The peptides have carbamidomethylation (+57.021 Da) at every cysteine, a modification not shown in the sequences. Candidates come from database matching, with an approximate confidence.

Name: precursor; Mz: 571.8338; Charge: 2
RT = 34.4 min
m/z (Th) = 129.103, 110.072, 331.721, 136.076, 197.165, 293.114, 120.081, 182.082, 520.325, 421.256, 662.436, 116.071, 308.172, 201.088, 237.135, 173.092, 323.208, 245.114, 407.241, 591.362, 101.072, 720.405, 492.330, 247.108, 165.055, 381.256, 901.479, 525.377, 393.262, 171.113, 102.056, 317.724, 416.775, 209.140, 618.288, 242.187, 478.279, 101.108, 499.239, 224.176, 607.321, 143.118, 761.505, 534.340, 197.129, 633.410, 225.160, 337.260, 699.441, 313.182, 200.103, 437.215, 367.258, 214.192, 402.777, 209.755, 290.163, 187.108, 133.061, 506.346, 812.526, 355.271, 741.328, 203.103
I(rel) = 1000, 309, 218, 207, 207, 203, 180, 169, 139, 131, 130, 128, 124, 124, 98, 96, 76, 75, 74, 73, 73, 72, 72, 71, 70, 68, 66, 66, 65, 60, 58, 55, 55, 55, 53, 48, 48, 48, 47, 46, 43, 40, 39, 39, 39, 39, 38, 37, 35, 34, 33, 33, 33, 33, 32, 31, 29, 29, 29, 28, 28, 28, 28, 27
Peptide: KILGLHVAEY (99%)
Modified residues: none | Molecular formula: C54H87N13O14 | Precursor error: +3.1 ppm | Intensity explained: 41% | Bond coverage: 7 of 9 | Neutral mass: 1141.653 Da | Specificity: one end was not made by the enzyme
Explained peaks: 182.082 [y1 +Y], 618.288 [y5], 901.479 [y8 +LGL], 242.187 [b2 +KI], 355.271 [b3 +L], 525.377 [b5 +GL], 662.436 [b6 +H], 331.721 [b6++], 761.505 [b7 +V], 381.256 [b7++], 416.775 [b8++ +A], 293.114 [y2-H2O], 224.176 [b2-H2O], 225.160 [b2-NH3], 337.260 [b3-H2O], 323.208 [b6-NH3++], 101.108 [a1], 214.192 [a2], 308.172 [internal GLH], 407.241 [internal GLHV], 421.256 [internal LGLH], 437.215 [internal HVAE], 102.056 [immonium E], 110.072 [immonium H], 136.076 [immonium Y]

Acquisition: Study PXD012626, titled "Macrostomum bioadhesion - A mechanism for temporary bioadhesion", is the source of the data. In terms of species, the sample is from Macrostomum lignano. Recorded for this sample: strain: DV1; material: tail tissue; extract: deglycosylated. Protein cleavage by Lys-N. Instrument and fragmentation method: Q Exactive, HCD.